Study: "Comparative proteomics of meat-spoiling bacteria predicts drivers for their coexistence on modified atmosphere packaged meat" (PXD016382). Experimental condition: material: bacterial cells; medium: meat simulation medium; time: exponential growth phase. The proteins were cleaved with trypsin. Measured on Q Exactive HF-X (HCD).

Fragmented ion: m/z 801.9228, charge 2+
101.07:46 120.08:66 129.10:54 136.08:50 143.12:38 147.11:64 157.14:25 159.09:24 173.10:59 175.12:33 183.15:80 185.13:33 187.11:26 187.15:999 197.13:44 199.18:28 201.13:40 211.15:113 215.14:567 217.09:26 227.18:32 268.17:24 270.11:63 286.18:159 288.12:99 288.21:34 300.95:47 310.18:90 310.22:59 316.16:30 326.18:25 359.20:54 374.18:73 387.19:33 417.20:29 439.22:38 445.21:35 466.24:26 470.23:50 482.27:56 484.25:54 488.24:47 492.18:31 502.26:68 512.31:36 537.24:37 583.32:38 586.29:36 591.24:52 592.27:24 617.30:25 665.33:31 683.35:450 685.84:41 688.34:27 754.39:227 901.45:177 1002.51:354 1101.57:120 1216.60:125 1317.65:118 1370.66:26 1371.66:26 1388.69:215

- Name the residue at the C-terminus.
  That is lysine (K).

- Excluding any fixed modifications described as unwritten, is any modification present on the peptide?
  No.

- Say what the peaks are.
  imm(F) at 120.08, y1-H2O at 129.10, imm(Y) at 136.08, y1 at 147.11, internal IA-CO at 157.14, internal AT at 173.10, internal IA at 185.13, a2 at 187.15, b2-H2O at 197.13, internal VT at 201.13, b2 at 215.14, internal TD at 217.09, b3-H2O at 268.17, internal ATD-H2O at 270.11, b3 at 286.18, internal ATD at 288.12, y2 at 310.18, internal TDV at 316.16, internal PFE at 374.18, internal ATDV at 387.19, internal TDVT at 417.20, y3 at 439.22, internal APFE at 445.21, b5-H2O at 484.25, b5 at 502.26, internal PFEY at 537.24, b6-H2O at 583.32, y4 at 586.29, y5-H2O at 665.33, y5 at 683.35, y12-H2O++ at 685.84, y6 at 754.39, y7 at 901.45, y8 at 1002.51, y9 at 1101.57, y10 at 1216.60, y11 at 1317.65, y12-NH3 at 1371.66, y12 at 1388.69

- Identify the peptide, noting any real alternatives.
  {"TIATDVTFAPFEYK": "99%"}

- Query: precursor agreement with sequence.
  Theoretical m/z = 801.9061, thus error = +20.8 ppm.

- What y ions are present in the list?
  y1, y2, y3, y4, y5, y6, y7, y8, y9, y10, y11 and y12.